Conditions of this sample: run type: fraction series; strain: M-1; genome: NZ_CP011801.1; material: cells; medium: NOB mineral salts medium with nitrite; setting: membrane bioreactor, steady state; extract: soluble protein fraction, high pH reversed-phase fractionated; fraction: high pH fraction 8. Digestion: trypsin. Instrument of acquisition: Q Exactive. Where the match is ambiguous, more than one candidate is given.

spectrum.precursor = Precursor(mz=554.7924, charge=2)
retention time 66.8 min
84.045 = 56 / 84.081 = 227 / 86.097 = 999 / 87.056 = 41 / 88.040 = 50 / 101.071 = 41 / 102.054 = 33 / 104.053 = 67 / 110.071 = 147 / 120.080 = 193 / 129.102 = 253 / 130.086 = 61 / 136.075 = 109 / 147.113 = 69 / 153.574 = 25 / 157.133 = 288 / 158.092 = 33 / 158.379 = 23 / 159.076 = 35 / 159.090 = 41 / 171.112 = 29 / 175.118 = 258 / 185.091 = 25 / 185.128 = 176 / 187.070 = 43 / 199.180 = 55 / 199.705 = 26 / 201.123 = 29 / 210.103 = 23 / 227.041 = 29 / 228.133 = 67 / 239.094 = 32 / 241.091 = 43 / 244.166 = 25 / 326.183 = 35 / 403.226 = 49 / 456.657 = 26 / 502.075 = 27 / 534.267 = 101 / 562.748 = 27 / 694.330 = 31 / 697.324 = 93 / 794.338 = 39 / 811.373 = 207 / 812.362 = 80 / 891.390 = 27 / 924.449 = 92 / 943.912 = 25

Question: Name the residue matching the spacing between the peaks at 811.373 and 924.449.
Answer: Delta = 113.076; match: leucine or isoleucine (L/I) (residue mass 113.084).

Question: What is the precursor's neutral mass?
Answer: Neutral mass = 2 × (m/z − 1.00728) = 1107.570 Da.

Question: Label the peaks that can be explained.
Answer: 86.10 (imm. L/I), 87.06 (imm. N), 88.04 (imm. D), 104.05 (imm. M), 136.08 (imm. Y), 157.13 (a2), 158.09 (y1-NH3), 175.12 (y1), 185.13 (b2), 228.13 (int IN), 403.23 (y3), 534.27 (y4), 697.32 (y5), 794.34 (y6-NH3), 811.37 (y6), 924.45 (y7)

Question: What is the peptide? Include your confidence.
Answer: ALINYMLDR
ID confidence: 99%

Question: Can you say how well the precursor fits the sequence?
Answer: By calculation the m/z is 554.7946, which means an error of -4.0 ppm.

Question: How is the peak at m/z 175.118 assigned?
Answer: What appears at m/z 175.118 is y1, namely the last residue (R), charge 1+.

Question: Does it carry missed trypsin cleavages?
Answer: There are none.